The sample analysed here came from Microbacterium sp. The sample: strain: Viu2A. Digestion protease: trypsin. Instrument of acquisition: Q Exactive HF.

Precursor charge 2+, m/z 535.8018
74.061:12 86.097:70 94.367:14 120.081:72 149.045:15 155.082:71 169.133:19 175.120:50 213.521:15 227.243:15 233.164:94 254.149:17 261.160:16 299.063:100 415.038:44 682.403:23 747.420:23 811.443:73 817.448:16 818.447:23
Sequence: GPVASGLTNVR - highly likely
Molecular formula: C45H79N15O15
Monoisotopic mass: 1069.5880 Da
Intensity explained: 30%
Bonds covered: 3 of 10
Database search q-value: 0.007
Assignments: 74.06: imm T, 86.10: imm L/I, 155.08: b2, 175.12: y1, 254.15: b3, 817.45: y8